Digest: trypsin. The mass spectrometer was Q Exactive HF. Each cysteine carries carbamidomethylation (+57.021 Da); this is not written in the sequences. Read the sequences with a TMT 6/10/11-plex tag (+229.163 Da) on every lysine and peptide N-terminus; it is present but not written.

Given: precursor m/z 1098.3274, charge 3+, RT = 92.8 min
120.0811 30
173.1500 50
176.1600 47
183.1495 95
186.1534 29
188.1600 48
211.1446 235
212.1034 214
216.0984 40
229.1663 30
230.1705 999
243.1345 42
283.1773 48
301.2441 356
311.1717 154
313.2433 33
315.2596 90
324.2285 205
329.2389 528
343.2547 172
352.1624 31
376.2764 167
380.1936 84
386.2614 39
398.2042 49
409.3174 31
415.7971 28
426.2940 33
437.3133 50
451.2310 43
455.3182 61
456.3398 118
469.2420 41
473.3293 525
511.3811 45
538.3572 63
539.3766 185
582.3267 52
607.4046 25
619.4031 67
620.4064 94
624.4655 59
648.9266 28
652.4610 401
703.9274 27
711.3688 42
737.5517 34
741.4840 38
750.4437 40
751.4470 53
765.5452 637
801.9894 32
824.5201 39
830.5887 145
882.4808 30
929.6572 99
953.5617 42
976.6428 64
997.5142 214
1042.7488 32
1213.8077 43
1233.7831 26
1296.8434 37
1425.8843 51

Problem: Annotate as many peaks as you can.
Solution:
ion	m/z
int. PL-CO	183.1495
int. PL	211.1446
int. PN	212.1034
int. SQ	216.0984
cleaved tag	230.1705
int. LE	243.1345
a1	301.2441
int. PNV	311.1717
int. PLL	324.2285
b1	329.2389
y1	376.2764
int. PNVS	398.2042
y3++	415.7971
b2	426.2940
int. PLLL	437.3133
y2-H2O	455.3182
int. PNVSA	469.2420
y2	473.3293
a3	511.3811
b3	539.3766
int. PNVSAL	582.3267
y7++	607.4046
a4	624.4655
b4	652.4610
a5	737.5517
b5	765.5452
y10++	801.9894
y3	830.5887
y4	929.6572
b7	976.6428
y5	1042.7488
y7	1213.8077
b10	1233.7831
y8-CH4SO	1296.8434
y9-CH4SO	1425.8843

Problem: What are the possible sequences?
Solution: VPLLLPNVSALESQIEM[Oxidation]GNIVKPK
Confidence: very strong, 99%

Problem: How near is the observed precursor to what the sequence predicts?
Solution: Calculated m/z 1098.3222 implies an error of +4.7 ppm.

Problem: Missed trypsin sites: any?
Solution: None.